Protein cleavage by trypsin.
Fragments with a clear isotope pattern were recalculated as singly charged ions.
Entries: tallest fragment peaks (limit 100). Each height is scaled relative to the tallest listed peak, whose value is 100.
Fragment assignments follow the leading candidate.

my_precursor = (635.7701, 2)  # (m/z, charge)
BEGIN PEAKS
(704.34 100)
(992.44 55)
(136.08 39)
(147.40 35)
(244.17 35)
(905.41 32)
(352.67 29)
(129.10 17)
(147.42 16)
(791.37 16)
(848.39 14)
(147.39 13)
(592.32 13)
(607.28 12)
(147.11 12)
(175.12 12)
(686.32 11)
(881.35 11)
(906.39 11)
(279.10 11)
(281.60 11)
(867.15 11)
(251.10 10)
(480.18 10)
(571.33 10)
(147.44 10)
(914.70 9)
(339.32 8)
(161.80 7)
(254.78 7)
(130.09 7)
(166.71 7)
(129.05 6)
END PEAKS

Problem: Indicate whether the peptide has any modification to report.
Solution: Nope.

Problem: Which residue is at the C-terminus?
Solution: Arginine, written R.

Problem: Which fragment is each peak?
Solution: 175.12 (y1 +R), 607.28 (y5), 704.34 (y6 +P), 352.67 (y6^2), 791.37 (y7 +S), 848.39 (y8 +G), 905.41 (y9 +G), 992.44 (y10 +S), 279.10 (b2 +YD), 686.32 (y6-H2O), 251.10 (a2), 136.08 (immonium Y)

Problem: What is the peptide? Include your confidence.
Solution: YDSGGSPPGYDR
Estimated confidence: 99%
Alternatives: none in contention